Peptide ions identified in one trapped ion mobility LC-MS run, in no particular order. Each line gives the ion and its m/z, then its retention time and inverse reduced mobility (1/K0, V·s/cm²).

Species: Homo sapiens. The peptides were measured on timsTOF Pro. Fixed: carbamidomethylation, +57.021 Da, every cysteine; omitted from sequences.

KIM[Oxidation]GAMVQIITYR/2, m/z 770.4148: 53.8 min, 1/K0 1.022
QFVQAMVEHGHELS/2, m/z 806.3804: 46.3 min, 1/K0 1.069
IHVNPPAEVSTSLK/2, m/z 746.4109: 43.9 min, 1/K0 1.058
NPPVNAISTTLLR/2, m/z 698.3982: 62.3 min, 1/K0 0.995
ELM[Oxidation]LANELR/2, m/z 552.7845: 40.0 min, 1/K0 0.878
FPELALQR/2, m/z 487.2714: 54.9 min, 1/K0 0.829
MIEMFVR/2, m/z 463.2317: 56.0 min, 1/K0 0.808
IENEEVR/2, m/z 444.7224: 18.0 min, 1/K0 0.807
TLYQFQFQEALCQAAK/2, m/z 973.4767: 76.7 min, 1/K0 1.163
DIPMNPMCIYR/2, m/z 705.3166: 71.9 min, 1/K0 0.960
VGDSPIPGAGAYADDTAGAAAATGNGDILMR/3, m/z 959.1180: 74.2 min, 1/K0 1.163
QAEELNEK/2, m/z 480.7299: 9.7 min, 1/K0 0.803
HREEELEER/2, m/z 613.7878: 3.9 min, 1/K0 0.933
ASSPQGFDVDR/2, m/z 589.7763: 32.4 min, 1/K0 0.907
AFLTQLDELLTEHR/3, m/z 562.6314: 86.9 min, 1/K0 0.837
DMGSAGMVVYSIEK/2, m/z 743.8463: 65.2 min, 1/K0 1.016
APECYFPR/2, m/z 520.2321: 37.9 min, 1/K0 0.854
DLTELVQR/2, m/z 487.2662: 51.7 min, 1/K0 0.828
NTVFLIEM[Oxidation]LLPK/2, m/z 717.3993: 97.4 min, 1/K0 1.024
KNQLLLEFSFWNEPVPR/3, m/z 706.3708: 89.0 min, 1/K0 0.883
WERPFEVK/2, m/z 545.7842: 37.9 min, 1/K0 0.889
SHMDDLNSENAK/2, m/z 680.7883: 18.2 min, 1/K0 0.942
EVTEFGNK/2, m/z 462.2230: 22.2 min, 1/K0 0.792
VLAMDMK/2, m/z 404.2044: 36.1 min, 1/K0 0.772
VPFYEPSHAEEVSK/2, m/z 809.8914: 39.3 min, 1/K0 1.040
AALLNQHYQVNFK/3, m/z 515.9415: 49.1 min, 1/K0 0.845
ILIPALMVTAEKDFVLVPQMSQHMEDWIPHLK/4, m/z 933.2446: 107.6 min, 1/K0 1.112
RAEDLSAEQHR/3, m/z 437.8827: 4.8 min, 1/K0 0.771
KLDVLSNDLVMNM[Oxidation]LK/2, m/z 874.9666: 77.6 min, 1/K0 1.132
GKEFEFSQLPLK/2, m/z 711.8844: 58.8 min, 1/K0 1.020
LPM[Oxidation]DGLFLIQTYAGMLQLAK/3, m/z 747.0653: 108.6 min, 1/K0 0.975
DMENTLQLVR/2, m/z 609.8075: 58.7 min, 1/K0 0.911
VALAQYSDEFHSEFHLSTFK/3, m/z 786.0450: 70.5 min, 1/K0 1.005
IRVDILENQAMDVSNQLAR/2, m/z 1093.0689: 74.4 min, 1/K0 1.230
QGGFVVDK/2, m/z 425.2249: 26.8 min, 1/K0 0.773
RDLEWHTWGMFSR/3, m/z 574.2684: 61.0 min, 1/K0 0.866
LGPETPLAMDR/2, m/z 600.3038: 50.2 min, 1/K0 0.904
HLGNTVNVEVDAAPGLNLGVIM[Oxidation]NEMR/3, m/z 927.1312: 80.4 min, 1/K0 1.029
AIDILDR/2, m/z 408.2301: 48.8 min, 1/K0 0.781
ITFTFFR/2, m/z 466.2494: 72.4 min, 1/K0 0.812
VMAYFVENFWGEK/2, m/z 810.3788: 85.8 min, 1/K0 1.022
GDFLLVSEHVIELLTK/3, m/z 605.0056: 104.2 min, 1/K0 0.861
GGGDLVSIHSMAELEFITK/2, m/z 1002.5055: 80.7 min, 1/K0 1.236
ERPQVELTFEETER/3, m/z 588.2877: 47.7 min, 1/K0 0.819
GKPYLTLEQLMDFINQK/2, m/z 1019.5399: 97.6 min, 1/K0 1.192
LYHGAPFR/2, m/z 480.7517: 27.5 min, 1/K0 0.857
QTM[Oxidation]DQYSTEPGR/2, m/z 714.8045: 20.8 min, 1/K0 0.948
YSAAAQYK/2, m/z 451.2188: 17.7 min, 1/K0 0.791
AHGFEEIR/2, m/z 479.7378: 23.0 min, 1/K0 0.849
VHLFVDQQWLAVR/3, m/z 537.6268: 72.5 min, 1/K0 0.824
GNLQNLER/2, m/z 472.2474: 25.1 min, 1/K0 0.807
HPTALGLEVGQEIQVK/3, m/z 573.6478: 56.5 min, 1/K0 0.901
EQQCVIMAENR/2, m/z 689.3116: 32.5 min, 1/K0 0.954
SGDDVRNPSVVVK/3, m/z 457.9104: 28.3 min, 1/K0 0.763
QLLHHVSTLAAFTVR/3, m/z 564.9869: 51.8 min, 1/K0 0.874
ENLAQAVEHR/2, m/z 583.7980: 28.6 min, 1/K0 0.902
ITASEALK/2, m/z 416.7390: 26.5 min, 1/K0 0.790
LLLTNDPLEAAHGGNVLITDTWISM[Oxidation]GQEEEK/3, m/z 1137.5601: 89.7 min, 1/K0 1.102